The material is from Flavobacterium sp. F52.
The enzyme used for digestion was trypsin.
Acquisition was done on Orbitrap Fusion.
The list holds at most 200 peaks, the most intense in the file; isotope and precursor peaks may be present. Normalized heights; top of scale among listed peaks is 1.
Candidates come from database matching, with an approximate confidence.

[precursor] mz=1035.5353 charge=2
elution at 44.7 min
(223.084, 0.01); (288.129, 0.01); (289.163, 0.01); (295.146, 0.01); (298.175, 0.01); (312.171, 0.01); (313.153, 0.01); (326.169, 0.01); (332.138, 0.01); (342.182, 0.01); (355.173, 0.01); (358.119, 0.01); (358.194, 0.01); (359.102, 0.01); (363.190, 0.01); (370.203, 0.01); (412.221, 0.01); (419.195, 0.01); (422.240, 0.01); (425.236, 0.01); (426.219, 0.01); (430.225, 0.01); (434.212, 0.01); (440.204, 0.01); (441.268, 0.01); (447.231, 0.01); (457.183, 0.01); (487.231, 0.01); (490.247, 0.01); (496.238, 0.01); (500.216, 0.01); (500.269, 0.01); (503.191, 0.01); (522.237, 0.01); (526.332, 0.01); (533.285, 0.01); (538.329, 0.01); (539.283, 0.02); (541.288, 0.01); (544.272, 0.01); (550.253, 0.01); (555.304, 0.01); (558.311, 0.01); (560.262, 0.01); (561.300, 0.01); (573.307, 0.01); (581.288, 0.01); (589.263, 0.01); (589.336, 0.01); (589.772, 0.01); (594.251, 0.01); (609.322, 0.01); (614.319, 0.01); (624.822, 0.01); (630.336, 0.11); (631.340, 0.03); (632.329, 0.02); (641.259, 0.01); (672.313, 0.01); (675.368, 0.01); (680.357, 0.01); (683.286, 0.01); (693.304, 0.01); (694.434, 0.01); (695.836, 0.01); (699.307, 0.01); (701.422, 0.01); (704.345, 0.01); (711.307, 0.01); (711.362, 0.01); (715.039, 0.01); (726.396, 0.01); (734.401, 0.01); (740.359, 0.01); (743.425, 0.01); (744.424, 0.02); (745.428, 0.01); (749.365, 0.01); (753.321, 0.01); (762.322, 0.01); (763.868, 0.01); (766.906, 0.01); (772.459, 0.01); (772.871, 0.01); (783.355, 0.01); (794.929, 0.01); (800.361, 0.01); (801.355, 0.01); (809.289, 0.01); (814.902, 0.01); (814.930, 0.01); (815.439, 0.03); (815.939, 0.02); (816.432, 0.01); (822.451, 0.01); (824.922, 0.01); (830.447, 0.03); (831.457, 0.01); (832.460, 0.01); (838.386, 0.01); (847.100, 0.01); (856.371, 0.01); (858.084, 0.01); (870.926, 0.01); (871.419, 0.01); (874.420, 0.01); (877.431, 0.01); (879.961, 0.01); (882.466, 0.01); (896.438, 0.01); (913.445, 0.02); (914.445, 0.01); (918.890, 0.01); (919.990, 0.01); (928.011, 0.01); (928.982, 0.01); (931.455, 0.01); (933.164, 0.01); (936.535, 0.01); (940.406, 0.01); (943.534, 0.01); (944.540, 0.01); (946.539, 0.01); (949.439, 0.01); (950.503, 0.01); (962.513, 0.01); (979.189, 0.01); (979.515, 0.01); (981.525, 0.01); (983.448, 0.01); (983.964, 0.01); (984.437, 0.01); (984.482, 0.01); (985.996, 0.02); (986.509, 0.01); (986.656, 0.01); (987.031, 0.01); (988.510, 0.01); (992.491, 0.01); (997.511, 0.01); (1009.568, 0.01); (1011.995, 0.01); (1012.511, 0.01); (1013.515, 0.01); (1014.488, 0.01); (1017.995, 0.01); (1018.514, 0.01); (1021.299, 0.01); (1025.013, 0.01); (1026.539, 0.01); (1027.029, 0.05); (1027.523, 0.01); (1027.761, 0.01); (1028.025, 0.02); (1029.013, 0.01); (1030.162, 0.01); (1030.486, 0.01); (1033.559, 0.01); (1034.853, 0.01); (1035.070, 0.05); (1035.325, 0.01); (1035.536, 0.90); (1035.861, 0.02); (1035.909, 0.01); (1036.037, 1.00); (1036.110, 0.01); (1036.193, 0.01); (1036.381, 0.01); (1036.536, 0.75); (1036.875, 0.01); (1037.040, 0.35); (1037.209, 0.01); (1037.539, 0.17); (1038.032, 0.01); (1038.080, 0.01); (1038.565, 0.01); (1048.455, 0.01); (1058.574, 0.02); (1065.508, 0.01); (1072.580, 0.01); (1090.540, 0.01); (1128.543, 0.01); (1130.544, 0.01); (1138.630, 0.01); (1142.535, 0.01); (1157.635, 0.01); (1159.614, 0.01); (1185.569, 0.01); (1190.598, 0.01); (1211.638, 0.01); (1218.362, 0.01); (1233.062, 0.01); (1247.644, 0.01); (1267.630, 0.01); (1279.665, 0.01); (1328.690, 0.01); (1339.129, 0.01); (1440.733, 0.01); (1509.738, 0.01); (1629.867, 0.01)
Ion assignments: y2 289.163, internal SLP 298.175, internal PDL 326.169, internal LPM 342.182, b4 425.236, internal LVDL 441.268, internal DLNC(cam) 503.191, y4 533.285, b5 539.283, y5 630.336, y5 iso1 631.340, b6 699.307, y6-NH3 726.396, y6 743.425, b7 800.361, y14-NH3^2 814.902, y7 830.447, y7 iso1 831.457, y7 iso2 832.460, y15^2 879.961, b8 913.445, b8 iso1 914.445, y16-NH3^2 928.982, y8 943.534, y8 iso1 944.540, y17^2 985.996, b9 1012.511, b9 iso1 1013.515, p-H2O^2 1026.539, p-NH3^2 1027.029, p-NH3^2 iso1 1027.523, p-NH3^2 iso2 1028.025, p^2 1035.536, p^2 iso1 1036.037, y9 1058.574, y10 1157.635, b13 1440.733
First choice: VPDLNC(cam)TLVDLSLPMLNR, high
Mods: carbamidomethylation on C6
Monoisotopic mass: 2069.0649 Da
Precursor mass error: -4.3 ppm
Explained intensity: 52%
Residues the ladder does not order: P2-D3, M15-L16, N17-R18